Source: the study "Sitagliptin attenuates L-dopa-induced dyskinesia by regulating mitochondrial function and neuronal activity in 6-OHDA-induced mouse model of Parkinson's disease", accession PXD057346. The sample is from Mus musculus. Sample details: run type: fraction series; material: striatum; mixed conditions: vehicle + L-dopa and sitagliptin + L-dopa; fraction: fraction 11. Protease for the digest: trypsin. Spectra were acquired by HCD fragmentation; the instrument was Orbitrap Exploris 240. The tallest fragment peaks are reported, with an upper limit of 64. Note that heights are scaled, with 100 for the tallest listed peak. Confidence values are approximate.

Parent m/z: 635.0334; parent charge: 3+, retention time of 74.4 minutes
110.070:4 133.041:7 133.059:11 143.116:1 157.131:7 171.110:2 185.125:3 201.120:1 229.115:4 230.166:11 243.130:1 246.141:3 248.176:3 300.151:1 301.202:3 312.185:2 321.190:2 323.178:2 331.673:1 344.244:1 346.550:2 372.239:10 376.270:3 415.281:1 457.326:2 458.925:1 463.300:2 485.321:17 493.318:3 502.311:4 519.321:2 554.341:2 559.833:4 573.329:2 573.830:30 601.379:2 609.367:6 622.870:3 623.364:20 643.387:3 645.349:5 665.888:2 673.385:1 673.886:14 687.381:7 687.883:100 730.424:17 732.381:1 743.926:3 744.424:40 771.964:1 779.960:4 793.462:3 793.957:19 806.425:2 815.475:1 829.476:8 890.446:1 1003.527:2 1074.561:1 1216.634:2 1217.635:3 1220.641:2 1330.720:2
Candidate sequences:
#1 [+229.1629]-AAIC[+57.0215]SGK[+229.1629]VEIVAIN - very strong
Mods: a TMT 6/10/11-plex tag on the N-terminus, carbamidomethylation on C4 and a TMT 6/10/11-plex tag on K7
Elemental formula: C78[13C]8H149N19[15N]2O24S
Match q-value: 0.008
Termini: one end was not made by the enzyme
Ion assignments: imm C(cam) at 133.04 | y1 at 133.06 | int(VA-CO) at 143.12 | int(AI-CO) at 157.13 | int(VA) at 171.11 | int(AI) at 185.13 | y2-NH3 at 229.12 | cleaved tag at 230.17 | int(EI) at 243.13 | y2 at 246.14 | y3-NH3 at 300.15 | b1 at 301.20 | a2 at 344.24 | b2 at 372.24 | int(GK[+229.1629]) at 415.28 | a3 at 457.33 | b3 at 485.32 | int(SGK[+229.1629]) at 502.31 | b7++ at 573.83 | int(SGK[+229.1629]V) at 601.38 | b8++ at 623.36 | int(GK[+229.1629]VE) at 643.39 | b4 at 645.35 | b9++ at 687.88 | b5 at 732.38 | b10++ at 744.42 | b11++ at 793.96 | b12++ at 829.48